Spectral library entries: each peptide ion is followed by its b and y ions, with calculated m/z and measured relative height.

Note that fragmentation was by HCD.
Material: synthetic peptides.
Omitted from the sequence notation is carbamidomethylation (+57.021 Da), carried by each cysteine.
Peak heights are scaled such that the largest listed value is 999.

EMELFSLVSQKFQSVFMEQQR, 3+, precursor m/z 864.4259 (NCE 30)
175.119[170] y1, 261.090[290] b2, 303.178[70] y2, 390.133[460] b3, 431.236[200] y3, 503.217[110] b4, 560.279[250] y4, 650.285[30] b5,
691.319[450] y5, 714.359[270] y11(2+), 737.317[20] b6, 778.388[80] y12(2+), 821.904[380] y13(2+), 838.388[999] y6, 871.438[290] y14(2+), 927.980[220] y15(2+),
937.456[270] y7, 949.470[30] b8, 971.496[609] y16(2+), 1024.488[609] y8, 1036.502[120] b9, 1045.030[420] y17(2+), 1101.572[130] y18(2+), 1152.547[390] y9,
1166.094[160] y19(2+), 1299.615[519] y10, 1427.710[130] y11, 1642.801[30] y13

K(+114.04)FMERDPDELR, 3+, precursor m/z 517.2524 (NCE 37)
175.119[310] y1, 288.203[400] y2, 315.166[50] y5(2+), 417.246[290] y3, 450.730[150] y7(2+), 515.252[160] y8(2+), 580.772[799] y9(2+), 629.325[679] y5,
654.306[999] y10(2+), 806.398[40] b5, 1133.504[30] b8

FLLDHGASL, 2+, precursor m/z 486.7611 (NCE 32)
110.071[120] imm H, 132.102[290] y1, 219.134[280] y2, 261.160[340] b2, 347.193[10] y4, 484.251[430] y5, 489.271[10] b4, 599.278[280] y6,
626.330[50] b5, 683.351[110] b6, 712.362[999] y7, 754.388[170] b7, 825.446[320] y8, 841.420[100] b8

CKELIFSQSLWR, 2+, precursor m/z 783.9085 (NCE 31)
175.119[140] y1, 289.133[260] b2, 361.198[50] y2, 418.175[390] b3, 474.282[60] y3, 531.260[250] b4, 561.314[70] y4, 644.344[220] b5,
689.373[80] y5, 703.893[70] y11(2+), 776.405[320] y6, 791.412[40] b6, 878.444[20] b7, 923.473[999] y7, 1036.557[529] y8, 1149.641[450] y9,
1278.684[559] y10, 1392.698[20] b11

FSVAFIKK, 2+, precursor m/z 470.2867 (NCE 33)
147.113[370] y1, 235.108[490] b2, 275.208[609] y2, 334.176[50] b3, 353.237[90] y6(2+), 388.292[260] y3, 396.753[80] y7(2+), 405.213[320] b4,
535.360[370] y4, 552.282[10] b5, 606.397[999] y5, 705.466[769] y6, 792.498[989] y7

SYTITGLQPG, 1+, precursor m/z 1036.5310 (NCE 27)
173.092[363] y2, 301.151[257] y3, 352.150[696] b3, 465.234[394] b4, 566.282[560] b5, 623.304[651] b6, 736.388[999] b7, 864.446[787] b8

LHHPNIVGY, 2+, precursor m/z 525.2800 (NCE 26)
182.081[470] y1, 239.103[999] y2, 251.150[90] b2, 300.156[170] b5(2+), 338.171[190] y3, 356.698[729] b6(2+), 388.209[360] b3, 406.232[669] b7(2+),
434.743[400] b8(2+), 451.255[10] y4, 468.738[20] y8(2+), 599.305[170] b5, 662.351[80] y6, 712.389[939] b6, 799.410[40] y7, 811.457[969] b7,
868.479[320] b8, 936.469[20] y8

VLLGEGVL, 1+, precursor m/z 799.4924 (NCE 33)
132.102[60] y1, 213.160[999] b2, 231.170[70] y2, 288.192[70] y3, 326.244[200] b3, 383.265[200] b4, 417.234[50] y4, 474.256[100] y5,
512.308[120] b5, 569.329[539] b6, 587.340[180] y6, 668.398[120] b7, 700.424[50] y7

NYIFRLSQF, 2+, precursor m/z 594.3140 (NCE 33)
166.086[150] y1, 278.114[330] b2, 294.145[30] y2, 381.177[10] y3, 391.198[200] b3, 650.362[160] y5, 694.367[70] b5, 797.430[869] y6,
807.451[30] b6, 894.483[90] b7, 910.515[999] y7, 1022.542[50] b8, 1073.578[40] y8

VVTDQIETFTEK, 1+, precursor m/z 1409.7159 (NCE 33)
147.113[120] y1, 199.144[270] b2, 276.155[250] y2, 300.192[190] b3, 377.203[470] y3, 415.219[280] b4, 524.271[410] y4, 543.277[779] b5,
625.319[999] y5, 656.361[480] b6, 754.362[709] y6, 785.404[140] b7, 867.446[270] y7, 886.452[140] b8, 995.504[190] y8, 1211.579[110] y10

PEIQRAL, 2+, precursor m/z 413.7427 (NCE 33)
227.103[549] b2, 340.187[50] b3, 359.240[160] y3, 468.245[10] b4, 487.299[440] y4, 600.383[999] y5, 729.425[979] y6

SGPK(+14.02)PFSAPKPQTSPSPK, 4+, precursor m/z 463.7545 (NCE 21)
145.061[100] b2, 214.629[20] y4(2+), 241.142[30] b5(2+), 244.166[30] y2, 314.676[20] b6(2+), 356.201[120] y10(3+), 358.192[70] b7(2+), 379.880[30] y11(3+),
384.224[20] b4, 393.711[50] b8(2+), 408.891[10] y12(3+), 421.224[50] y8(2+), 428.250[160] y4, 481.277[30] b5, 485.272[20] y9(2+), 490.265[20] y14(3+),
515.282[30] y5, 533.798[999] y10(2+), 537.635[20] y15(3+), 569.317[220] y11(2+), 569.986[879] y16(3+), 588.993[270] y17(3+), 612.833[370] y12(2+), 616.330[20] y6,
618.840[40] b12(2+), 628.345[100] b6, 669.364[60] b13(2+), 686.367[30] y13(2+), 712.880[20] b14(2+), 715.377[180] b7, 734.893[60] y14(2+), 786.414[50] b8,
841.441[150] y8